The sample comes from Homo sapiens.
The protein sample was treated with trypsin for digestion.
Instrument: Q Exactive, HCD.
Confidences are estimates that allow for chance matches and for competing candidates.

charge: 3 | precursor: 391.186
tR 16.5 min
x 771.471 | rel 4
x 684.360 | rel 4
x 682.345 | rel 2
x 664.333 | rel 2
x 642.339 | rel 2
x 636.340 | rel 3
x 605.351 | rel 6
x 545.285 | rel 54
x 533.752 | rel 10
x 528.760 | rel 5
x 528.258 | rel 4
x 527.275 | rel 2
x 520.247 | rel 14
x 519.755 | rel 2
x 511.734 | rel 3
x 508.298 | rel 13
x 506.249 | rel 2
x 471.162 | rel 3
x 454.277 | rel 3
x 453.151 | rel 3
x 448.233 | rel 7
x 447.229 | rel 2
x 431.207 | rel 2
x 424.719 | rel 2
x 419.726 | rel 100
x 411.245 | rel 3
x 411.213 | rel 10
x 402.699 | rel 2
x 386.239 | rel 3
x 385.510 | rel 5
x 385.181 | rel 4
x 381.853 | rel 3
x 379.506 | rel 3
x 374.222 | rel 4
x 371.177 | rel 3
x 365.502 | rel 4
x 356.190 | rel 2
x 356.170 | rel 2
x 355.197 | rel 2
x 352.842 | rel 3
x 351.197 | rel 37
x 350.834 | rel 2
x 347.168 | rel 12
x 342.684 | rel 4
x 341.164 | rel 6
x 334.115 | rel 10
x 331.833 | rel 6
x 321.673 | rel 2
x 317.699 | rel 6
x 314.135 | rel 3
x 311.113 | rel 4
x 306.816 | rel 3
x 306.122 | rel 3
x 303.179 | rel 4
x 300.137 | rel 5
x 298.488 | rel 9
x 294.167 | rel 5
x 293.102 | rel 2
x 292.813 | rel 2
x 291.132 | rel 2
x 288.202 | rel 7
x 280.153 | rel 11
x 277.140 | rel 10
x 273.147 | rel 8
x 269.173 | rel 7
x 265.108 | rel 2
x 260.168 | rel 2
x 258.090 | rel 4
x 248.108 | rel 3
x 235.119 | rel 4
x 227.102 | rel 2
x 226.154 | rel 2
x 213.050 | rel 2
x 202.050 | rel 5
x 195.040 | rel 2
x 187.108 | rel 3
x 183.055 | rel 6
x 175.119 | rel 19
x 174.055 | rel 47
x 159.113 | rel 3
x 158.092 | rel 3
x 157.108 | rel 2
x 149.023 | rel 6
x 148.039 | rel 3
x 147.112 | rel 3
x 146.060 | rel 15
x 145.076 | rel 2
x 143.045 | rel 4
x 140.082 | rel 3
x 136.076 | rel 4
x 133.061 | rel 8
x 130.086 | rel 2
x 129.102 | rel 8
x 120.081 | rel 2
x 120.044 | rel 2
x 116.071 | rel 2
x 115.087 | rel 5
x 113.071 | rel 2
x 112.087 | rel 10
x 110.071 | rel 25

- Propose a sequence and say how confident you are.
  DW(diox)HRPC(cam)LR
Confidence: high, 90%

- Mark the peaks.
  m/z 110.07: immonium H
m/z 112.09: immonium R-NH3
m/z 157.11: y1-H2O
m/z 158.09: y1-NH3
m/z 175.12: y1
m/z 258.09: internal PC(cam)
m/z 273.15: y4²⁺
m/z 280.15: y6³⁺
m/z 288.20: y2
m/z 294.17: internal HR
m/z 314.14: b4²⁺
m/z 342.68: y5-NH3²⁺
m/z 351.20: y5²⁺
m/z 352.84: y7³⁺
m/z 371.18: internal PC(cam)L
m/z 385.18: prec-H2O³⁺
m/z 385.51: prec-NH3³⁺
m/z 411.21: y6-NH3²⁺
m/z 419.73: y6²⁺
m/z 431.21: y3-NH3
m/z 448.23: y3
m/z 453.15: b3-H2O
m/z 471.16: b3
m/z 520.25: y7-NH3²⁺
m/z 527.28: y4-H2O
m/z 528.26: y4-NH3
m/z 528.76: y7²⁺
m/z 545.29: y4
m/z 684.36: y5-NH3